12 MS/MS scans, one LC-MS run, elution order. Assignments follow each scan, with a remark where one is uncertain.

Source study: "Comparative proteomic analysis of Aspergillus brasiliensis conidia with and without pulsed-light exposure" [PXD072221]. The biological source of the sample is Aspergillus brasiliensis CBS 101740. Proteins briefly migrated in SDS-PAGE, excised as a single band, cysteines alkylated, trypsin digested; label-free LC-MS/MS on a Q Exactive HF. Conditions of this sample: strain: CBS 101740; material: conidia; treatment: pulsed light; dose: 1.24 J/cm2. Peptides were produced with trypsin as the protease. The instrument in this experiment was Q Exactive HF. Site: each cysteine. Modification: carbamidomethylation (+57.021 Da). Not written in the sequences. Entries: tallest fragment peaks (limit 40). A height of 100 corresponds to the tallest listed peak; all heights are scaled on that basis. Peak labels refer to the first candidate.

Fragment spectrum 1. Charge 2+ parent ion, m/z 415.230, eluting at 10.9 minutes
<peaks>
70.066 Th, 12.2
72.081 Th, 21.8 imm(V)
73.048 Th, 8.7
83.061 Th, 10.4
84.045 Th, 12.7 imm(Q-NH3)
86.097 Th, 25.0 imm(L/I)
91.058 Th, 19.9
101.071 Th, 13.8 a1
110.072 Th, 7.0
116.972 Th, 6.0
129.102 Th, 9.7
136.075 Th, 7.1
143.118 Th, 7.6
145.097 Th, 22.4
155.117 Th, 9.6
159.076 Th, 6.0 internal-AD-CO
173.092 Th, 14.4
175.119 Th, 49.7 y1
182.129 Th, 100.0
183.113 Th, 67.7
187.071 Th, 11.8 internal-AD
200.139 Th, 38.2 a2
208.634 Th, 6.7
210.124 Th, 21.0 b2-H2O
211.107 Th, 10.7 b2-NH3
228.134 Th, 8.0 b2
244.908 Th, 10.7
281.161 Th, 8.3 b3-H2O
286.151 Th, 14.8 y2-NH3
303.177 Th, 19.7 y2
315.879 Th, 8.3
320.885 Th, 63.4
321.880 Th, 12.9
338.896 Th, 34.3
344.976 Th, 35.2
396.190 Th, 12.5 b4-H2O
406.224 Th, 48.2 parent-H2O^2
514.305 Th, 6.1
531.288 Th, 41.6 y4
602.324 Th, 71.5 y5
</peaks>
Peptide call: QVADIQR
Chance of being right: 0.70
Other contenders: anything else (prob. 0.30)
Neutral mass: 828.445 Da

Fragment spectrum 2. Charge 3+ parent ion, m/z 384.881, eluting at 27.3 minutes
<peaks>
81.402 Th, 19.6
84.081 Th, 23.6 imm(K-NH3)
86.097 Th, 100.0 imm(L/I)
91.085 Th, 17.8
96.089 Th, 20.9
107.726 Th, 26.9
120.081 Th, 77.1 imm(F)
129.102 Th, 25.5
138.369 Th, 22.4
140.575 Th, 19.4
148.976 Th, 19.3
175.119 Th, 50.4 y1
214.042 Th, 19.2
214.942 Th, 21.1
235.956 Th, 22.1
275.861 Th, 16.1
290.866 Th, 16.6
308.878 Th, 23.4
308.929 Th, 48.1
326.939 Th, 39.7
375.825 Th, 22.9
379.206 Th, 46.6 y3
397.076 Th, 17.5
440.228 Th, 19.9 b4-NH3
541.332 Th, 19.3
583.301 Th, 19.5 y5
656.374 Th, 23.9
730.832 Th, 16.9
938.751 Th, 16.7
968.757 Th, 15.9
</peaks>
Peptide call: KRGDLGFFGR
Chance of being right: 0.70
Other contenders: anything else (prob. 0.30)
Neutral mass: 1151.621 Da

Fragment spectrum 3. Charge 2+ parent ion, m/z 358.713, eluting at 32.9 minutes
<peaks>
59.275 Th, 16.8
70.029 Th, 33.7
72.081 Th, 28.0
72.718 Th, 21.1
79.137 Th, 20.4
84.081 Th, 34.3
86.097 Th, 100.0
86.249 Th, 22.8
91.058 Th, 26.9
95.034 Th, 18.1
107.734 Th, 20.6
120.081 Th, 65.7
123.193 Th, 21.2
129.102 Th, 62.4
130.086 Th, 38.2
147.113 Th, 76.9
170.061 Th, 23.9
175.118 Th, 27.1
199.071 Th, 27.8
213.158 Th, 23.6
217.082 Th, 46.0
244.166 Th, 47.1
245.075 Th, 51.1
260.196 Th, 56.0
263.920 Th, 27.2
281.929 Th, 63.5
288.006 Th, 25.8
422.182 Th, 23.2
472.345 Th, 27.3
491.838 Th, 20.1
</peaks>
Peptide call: none found
Neutral mass: 715.411 Da

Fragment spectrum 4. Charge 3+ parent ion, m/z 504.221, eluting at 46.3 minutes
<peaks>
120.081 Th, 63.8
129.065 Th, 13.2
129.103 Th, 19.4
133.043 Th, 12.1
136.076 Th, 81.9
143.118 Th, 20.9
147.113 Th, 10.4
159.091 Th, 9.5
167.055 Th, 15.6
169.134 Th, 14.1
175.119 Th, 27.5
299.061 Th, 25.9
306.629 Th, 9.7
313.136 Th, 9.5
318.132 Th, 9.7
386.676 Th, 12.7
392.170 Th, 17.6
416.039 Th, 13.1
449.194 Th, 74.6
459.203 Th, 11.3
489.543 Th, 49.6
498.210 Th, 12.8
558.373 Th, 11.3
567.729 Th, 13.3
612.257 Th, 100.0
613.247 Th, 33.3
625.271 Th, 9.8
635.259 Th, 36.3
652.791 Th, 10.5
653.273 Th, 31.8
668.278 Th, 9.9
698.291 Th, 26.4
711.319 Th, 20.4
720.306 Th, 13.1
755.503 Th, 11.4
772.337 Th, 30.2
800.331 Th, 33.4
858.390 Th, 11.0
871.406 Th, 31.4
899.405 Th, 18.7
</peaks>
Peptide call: no peptide assigned
Neutral mass: 1509.641 Da

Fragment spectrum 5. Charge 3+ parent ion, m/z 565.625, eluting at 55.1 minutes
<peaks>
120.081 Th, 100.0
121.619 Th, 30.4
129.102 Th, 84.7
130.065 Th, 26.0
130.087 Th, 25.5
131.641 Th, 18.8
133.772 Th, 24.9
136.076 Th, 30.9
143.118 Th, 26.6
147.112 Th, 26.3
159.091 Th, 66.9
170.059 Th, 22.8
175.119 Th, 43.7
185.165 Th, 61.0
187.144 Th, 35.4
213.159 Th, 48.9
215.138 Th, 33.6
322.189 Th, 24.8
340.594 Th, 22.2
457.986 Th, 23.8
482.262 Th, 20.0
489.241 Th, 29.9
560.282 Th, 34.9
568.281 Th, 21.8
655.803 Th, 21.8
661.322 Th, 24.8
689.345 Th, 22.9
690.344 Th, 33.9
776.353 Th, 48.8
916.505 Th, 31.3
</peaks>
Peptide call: no reliable match
Neutral mass: 1693.853 Da

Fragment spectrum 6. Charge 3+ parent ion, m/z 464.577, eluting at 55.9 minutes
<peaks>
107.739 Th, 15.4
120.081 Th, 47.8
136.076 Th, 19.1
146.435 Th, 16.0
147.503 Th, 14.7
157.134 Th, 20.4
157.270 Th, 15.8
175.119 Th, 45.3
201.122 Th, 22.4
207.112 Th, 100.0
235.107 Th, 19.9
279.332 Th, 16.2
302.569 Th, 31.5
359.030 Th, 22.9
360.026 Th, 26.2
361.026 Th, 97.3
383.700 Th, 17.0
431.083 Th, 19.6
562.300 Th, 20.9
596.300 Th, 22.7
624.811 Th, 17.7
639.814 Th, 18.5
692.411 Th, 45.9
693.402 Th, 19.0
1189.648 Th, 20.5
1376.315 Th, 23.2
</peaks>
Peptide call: no reliable match
Neutral mass: 1390.709 Da

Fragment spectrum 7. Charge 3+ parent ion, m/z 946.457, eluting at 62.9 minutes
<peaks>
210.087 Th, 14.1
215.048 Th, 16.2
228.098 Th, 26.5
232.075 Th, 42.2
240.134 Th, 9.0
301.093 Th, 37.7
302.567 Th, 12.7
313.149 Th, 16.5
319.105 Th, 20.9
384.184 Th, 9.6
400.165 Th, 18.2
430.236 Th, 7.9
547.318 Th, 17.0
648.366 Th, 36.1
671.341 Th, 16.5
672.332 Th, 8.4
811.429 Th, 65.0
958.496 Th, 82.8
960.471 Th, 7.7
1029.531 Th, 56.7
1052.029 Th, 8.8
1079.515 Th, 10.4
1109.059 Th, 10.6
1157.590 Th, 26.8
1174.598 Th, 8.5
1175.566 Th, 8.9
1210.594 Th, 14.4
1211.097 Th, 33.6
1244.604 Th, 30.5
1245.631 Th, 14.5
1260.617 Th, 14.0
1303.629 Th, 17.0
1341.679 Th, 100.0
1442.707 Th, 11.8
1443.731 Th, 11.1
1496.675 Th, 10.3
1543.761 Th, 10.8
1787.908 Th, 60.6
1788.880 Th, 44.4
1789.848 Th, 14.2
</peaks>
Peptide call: no confident match
Neutral mass: 2836.349 Da

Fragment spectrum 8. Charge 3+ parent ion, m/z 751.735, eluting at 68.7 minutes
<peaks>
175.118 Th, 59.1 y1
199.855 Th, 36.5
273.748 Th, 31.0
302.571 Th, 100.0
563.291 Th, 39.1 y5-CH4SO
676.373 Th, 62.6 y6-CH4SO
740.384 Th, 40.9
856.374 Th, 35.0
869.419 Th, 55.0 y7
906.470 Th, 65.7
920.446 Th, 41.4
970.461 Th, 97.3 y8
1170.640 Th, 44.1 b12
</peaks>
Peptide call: VKVQQIGTGTSALTELM(ox)SAFR
Chance of being right: 0.90
Bond coverage: 4 of 20 | Neutral mass: 2252.183 Da

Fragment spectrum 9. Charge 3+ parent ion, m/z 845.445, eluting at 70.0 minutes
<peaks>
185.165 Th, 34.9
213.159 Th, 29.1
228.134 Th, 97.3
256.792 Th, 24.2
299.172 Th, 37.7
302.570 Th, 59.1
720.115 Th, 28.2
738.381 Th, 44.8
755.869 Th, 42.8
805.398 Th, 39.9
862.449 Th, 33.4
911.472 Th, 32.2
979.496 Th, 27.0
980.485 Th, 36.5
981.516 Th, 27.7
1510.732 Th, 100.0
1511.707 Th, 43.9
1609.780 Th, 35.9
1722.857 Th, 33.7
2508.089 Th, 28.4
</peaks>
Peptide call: none found
Neutral mass: 2533.313 Da

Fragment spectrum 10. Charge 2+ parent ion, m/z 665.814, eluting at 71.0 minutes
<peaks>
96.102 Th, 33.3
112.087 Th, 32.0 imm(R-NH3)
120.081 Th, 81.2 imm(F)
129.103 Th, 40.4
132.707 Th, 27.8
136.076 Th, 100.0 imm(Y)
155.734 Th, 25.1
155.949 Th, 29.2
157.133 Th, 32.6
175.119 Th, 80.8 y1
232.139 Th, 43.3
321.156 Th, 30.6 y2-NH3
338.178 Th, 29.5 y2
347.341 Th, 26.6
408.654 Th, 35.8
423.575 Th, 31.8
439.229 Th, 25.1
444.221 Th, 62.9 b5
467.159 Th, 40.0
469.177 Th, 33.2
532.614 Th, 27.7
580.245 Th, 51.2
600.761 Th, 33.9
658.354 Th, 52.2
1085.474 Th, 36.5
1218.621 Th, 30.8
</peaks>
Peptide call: KNGGSGMVDFYR
Chance of being right: 0.60
Other contenders: anything else (prob. 0.40)
Neutral mass: 1329.613 Da

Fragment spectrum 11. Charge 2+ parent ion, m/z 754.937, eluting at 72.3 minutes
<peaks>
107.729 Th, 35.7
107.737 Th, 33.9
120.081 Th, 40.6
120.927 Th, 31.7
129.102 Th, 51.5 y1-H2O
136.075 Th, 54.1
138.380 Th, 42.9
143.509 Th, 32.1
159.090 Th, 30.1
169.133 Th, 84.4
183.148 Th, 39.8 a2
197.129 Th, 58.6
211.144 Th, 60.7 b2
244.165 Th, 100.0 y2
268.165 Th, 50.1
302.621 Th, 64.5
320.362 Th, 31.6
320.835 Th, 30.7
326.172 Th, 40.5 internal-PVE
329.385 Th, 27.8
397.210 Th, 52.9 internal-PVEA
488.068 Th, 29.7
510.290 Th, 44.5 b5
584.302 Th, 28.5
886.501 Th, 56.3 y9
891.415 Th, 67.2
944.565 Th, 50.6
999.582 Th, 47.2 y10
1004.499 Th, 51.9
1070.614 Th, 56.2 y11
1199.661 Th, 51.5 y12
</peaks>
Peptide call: IPVEALQALASATPK
Chance of being right: 0.90
Bond coverage: 6 of 14 | Neutral mass: 1507.859 Da

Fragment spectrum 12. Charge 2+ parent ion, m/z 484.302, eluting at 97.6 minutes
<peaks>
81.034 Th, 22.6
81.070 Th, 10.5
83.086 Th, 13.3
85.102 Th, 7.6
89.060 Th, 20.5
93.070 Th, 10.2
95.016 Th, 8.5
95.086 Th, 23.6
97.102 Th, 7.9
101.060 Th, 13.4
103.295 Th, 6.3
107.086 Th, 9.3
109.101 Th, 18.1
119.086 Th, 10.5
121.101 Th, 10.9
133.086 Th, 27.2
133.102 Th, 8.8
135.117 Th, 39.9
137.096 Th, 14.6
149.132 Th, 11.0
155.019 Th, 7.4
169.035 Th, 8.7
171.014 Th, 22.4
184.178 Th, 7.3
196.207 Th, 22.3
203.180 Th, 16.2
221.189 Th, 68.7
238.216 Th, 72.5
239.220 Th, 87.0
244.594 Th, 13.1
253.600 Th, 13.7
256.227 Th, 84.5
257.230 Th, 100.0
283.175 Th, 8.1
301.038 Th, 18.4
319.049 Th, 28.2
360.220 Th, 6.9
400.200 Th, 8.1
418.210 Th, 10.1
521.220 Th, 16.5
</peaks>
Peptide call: not identified
Neutral mass: 966.589 Da